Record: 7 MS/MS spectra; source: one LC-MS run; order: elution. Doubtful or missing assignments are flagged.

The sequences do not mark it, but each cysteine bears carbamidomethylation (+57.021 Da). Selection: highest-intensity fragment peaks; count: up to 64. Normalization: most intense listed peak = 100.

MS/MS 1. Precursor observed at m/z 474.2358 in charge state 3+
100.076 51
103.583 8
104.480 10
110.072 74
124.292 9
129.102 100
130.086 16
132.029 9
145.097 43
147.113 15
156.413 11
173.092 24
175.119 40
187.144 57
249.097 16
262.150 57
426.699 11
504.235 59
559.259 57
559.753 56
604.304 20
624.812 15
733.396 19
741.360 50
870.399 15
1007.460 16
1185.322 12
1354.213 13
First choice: none found

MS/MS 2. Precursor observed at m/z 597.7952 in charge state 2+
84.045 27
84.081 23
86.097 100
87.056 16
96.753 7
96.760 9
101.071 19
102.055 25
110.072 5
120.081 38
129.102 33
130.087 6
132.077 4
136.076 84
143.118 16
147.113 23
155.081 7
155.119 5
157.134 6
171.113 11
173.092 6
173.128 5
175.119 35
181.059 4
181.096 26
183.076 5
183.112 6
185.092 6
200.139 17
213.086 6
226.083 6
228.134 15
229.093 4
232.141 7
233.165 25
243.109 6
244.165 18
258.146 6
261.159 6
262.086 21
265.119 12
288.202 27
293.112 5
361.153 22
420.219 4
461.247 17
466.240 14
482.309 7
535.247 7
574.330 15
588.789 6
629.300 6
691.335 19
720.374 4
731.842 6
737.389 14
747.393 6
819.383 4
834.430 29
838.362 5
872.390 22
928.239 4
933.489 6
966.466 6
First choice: M[Oxidation]NVSSTVGDLR (0.55) / none of these (0.45)
Peak annotations:
- imm. L/I, 86.10
- y1+, 175.12
- y8+, 834.43
- y2+, 288.20
- b3+, 361.15
- b2+, 262.09
- imm. N, 87.06
- y9+, 933.49
- p-H2O++, 588.79
- int(TVG), 258.15
- y7+, 747.39

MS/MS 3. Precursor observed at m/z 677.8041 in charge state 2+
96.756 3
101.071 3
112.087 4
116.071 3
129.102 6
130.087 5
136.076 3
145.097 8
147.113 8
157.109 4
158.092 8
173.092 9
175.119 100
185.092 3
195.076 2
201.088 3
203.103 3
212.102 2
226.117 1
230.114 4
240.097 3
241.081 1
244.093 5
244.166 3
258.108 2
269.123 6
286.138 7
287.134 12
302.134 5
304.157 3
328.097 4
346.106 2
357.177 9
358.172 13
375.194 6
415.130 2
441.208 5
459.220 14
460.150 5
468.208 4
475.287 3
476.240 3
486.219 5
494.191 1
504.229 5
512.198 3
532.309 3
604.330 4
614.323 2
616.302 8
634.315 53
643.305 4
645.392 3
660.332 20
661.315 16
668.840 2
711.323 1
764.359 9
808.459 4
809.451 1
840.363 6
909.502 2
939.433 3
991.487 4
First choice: ESM[Oxidation]NICETNLK (0.85) / none of these (0.15)
Peak annotations:
- y6+, 764.36
- y1+, 147.11
- y1-H2O+, 129.10
- y1-NH3+, 130.09
- b4-H2O+, 460.15
- y8+, 991.49
- y5+, 604.33
- y4+, 475.29
- b3-H2O+, 346.11
Looks chimeric with: QESTTYIANTVK (2+), giving b2+ 258.11, y5+ 532.31, y6+ 645.39, y7+ 808.46, y8+ 909.50

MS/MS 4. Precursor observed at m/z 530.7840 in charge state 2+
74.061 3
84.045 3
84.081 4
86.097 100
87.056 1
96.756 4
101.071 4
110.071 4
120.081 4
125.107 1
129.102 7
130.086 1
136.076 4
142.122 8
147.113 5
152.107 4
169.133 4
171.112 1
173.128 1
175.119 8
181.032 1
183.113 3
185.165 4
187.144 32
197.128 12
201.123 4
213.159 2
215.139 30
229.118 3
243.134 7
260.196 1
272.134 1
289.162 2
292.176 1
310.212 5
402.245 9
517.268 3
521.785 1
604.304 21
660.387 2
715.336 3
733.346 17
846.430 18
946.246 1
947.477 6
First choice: unknown

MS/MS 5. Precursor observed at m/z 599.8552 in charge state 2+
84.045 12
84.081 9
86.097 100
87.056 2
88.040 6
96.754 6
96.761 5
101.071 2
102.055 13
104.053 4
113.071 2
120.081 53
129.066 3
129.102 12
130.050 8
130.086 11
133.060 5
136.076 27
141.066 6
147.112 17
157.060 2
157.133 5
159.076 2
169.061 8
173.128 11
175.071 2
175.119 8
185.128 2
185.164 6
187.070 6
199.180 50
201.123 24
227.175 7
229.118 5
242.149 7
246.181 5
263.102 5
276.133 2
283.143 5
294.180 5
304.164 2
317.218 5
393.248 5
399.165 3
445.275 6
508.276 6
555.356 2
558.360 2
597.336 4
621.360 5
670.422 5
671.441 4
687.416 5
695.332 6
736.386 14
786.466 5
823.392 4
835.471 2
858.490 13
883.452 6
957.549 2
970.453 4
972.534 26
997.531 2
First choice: LIGEDLIGAGLK (0.95)
Peak annotations:
- imm. L/I, 86.10
- a2+, 199.18
- y10+, 972.53
- y1+, 147.11
- imm. E, 102.06
- y1-H2O+, 129.10
- imm. E-H2O, 84.05
- y1-NH3+, 130.09
- imm. K-NH3, 84.08
- b2+, 227.18
- int(IGA), 242.15
- y5+, 445.28
- imm. D, 88.04
- y8+, 786.47
- y3+, 317.22
- y7+, 671.44
- y6+, 558.36

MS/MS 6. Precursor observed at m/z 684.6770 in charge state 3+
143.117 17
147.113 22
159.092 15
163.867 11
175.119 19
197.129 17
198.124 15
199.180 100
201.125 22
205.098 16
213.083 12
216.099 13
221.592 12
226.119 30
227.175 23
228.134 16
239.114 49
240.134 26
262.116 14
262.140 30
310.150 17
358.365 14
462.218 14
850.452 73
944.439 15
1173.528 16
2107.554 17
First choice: unknown

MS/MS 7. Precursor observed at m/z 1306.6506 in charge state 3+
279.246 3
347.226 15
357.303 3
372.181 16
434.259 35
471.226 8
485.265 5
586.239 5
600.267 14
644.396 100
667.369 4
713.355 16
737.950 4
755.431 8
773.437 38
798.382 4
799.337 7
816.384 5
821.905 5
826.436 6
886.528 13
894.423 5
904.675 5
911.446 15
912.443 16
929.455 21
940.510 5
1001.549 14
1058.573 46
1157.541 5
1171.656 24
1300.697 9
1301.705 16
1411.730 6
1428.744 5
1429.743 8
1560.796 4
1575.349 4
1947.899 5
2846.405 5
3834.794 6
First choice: unidentified

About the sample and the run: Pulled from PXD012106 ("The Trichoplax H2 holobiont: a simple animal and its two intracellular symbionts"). Sampled organism(s): Trichoplax sp. H2. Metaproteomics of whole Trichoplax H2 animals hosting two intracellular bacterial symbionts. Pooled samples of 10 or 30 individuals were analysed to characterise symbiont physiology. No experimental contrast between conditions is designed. FASP digestion of pooled Trichoplax (10 or 30 animals), 0.8-3 ug peptide, nanoLC 75 cm C18 column with 460 min gradient, Q Exactive Plus. Proteolysis was carried out with trypsin. Precursors were fragmented using HCD.